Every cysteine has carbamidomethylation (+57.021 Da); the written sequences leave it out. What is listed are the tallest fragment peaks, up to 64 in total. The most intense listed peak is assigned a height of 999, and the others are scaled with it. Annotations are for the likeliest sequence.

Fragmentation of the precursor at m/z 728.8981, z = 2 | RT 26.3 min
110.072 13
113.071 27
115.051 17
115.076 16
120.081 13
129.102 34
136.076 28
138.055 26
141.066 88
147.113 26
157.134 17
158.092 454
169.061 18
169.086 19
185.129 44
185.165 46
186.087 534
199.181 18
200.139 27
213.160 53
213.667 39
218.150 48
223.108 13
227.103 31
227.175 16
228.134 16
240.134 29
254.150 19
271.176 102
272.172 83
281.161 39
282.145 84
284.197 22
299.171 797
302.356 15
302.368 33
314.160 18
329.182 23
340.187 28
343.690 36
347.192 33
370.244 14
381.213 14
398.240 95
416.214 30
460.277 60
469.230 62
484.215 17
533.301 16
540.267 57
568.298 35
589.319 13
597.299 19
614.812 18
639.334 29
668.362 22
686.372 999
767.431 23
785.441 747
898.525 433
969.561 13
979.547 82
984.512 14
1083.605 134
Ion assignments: y1+ 147.11; y2+ 218.15; y3+ 347.19; y4+ 460.28; y5+ 589.32; y6+ 686.37; y7+ 785.44; y8+ 898.53; y9+ 969.56; y10+ 1083.61; y1-H2O+ 129.10; y2-H2O+ 200.14; y3-H2O+ 329.18; y6-H2O+ 668.36; y7-H2O+ 767.43; y10-H2O++ 533.30; b2-H2O+ 141.07; int AI-CO 157.13; int NA-CO 158.09; int AI 185.13; int IV-CO 185.17; int NA 186.09; int IV 213.16; int PE 227.10; int AIV 284.20; int NAI 299.17; int PEL 340.19; int NAIV 398.24; int PELE 469.23; int PELEA 540.27
Candidate: TGSKNAIVPELEAK, probability 0.90
Theoretical neutral mass: 1455.7933 Da; Precursor error: -8.0 ppm; Bond coverage: 10 of 13; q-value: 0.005; Precursor neutral mass: 1455.782 Da; Specificity: one end was not made by the enzyme

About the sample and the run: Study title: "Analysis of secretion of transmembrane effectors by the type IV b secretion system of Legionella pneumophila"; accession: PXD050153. The sample was prepared from Legionella pneumophila. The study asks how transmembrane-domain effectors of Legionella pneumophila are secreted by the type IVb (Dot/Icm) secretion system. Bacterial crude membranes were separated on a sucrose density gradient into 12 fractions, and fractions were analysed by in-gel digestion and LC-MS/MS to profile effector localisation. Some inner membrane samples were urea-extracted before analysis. The proteins were cleaved with trypsin. Mass spectrometer Q Exactive, fragmentation HCD.